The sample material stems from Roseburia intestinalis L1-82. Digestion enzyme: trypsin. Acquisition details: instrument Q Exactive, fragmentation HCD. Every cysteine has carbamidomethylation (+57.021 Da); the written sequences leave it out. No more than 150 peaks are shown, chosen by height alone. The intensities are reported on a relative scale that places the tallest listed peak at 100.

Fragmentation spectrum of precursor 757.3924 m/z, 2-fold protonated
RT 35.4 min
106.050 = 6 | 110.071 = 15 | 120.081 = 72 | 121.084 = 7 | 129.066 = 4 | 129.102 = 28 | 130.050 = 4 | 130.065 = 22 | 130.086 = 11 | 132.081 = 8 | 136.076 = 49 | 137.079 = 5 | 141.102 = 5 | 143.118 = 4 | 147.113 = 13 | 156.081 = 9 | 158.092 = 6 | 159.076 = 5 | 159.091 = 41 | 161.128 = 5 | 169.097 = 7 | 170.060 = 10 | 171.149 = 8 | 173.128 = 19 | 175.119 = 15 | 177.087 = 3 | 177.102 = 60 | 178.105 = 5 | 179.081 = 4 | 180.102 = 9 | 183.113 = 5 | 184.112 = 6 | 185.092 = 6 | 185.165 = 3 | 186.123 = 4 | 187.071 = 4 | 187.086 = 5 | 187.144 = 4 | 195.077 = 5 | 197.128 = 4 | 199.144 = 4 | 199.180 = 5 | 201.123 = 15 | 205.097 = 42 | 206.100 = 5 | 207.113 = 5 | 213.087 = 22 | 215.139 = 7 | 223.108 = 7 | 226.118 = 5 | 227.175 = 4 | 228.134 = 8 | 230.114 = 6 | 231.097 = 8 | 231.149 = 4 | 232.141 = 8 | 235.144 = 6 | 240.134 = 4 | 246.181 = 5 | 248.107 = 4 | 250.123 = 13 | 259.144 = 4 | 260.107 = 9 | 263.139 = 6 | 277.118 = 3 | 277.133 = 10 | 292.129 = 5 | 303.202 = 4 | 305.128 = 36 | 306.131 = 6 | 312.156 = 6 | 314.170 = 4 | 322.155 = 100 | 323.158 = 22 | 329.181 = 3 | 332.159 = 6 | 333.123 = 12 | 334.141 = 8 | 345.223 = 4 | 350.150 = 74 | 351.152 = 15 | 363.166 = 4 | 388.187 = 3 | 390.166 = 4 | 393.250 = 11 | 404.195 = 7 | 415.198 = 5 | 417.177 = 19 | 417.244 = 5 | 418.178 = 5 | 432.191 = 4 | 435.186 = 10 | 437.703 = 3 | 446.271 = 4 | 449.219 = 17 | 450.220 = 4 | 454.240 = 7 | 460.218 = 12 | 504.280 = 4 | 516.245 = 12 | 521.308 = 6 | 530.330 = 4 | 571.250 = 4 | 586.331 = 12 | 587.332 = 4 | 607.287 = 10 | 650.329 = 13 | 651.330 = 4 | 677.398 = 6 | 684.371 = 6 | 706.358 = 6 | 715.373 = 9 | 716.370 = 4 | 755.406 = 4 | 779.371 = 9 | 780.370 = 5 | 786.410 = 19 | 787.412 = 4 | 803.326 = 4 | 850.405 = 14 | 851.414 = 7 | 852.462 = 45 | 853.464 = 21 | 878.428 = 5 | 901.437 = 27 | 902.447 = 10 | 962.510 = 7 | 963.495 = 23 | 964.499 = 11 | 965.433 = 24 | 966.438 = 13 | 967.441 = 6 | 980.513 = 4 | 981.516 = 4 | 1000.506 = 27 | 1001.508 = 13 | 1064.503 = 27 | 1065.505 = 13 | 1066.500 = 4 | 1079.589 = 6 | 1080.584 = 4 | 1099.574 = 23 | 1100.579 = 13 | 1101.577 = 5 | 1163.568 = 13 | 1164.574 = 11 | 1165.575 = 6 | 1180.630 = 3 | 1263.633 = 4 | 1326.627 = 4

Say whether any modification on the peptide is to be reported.
No reportable modification.

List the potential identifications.
GFETVQPAYQFVK
Confidence in the match: very high

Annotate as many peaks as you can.
120.08 (Imm-F), 121.08 (Imm-F M+1), 129.10 (y1-H2O), 130.09 (y1-NH3), 136.08 (Imm-Y), 137.08 (Imm-Y M+1), 147.11 (y1), 177.10 (a2), 178.11 (a2 M+1), 187.09 (b2-H2O), 205.10 (b2), 206.10 (b2 M+1), 246.18 (y2), 329.18 (int(TVQ)), 332.16 (int(PAY)), 334.14 (b3), 363.17 (int(AYQ)), 393.25 (y3), 417.18 (b4-H2O), 418.18 (b4-H2O M+1), 435.19 (b4), 460.22 (int(QPAY)), 504.28 (y4-NH3), 516.25 (b5-H2O), 521.31 (y4), 607.29 (int(PAYQF)), 684.37 (y5), 706.36 (int(PAYQFV)), 755.41 (y6), 852.46 (y7), 853.46 (y7 M+1), 963.50 (y8-NH3), 964.50 (y8-NH3 M+1), 980.51 (y8), 981.52 (y8 M+1), 1079.59 (y9), 1080.58 (y9 M+1), 1180.63 (y10)
Likely interfering peptide: WYVVDAEGM[+15.9949]TLGR, charge 2, m/z 756.86; its peaks: 175.12 (y1), 232.14 (y2), 345.22 (y3), 350.15 (b2), 446.27 (y4), 449.22 (b3), 650.33 (y6), 779.37 (y7), 850.41 (y8), 965.43 (y9), 1064.50 (y10), 1163.57 (y11), 1326.63 (y12)